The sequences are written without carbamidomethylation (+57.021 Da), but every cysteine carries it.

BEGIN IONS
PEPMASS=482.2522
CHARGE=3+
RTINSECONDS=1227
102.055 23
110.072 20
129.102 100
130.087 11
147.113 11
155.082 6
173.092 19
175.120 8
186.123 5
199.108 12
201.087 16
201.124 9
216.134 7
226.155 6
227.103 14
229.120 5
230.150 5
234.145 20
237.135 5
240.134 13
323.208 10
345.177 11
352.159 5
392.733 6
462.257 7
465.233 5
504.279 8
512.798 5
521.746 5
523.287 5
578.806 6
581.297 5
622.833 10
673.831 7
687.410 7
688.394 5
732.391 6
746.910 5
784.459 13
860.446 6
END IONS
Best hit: AEAQGKQEVESLR
Match probability: 99%
Modifications: none
Monoisotopic mass: 1443.7318 Da
Cleavages seen: 6 of 12
Protein match: CAP-Gly domain-containing linker protein 2 (CLIP2, Q9UDT6)
Measured neutral mass: 1443.735 Da
Residues whose order the peaks leave open: A1-E2, A3-Q4, G5-K6, E8-V9, E10-L12
Ion assignments: 102.055 (immonium E) | 173.092 (a2+) | 175.120 (y1+) | 201.087 (b2+) | 504.279 (y4+) | 523.287 (y9++) | 578.806 (y10-NH3++) | 622.833 (y11++) | 732.391 (y6+) | 860.446 (y7+)

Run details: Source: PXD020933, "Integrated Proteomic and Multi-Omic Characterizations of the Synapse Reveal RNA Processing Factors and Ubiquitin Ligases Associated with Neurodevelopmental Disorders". The study covers Homo sapiens and Mus musculus. Sample details: strain: hiPSC-derived induced neurons; material: induced neurons; time: 3 weeks; extract: postsynaptic density fraction. Digestion: trypsin. Instrument = Q Exactive; fragmentation = HCD.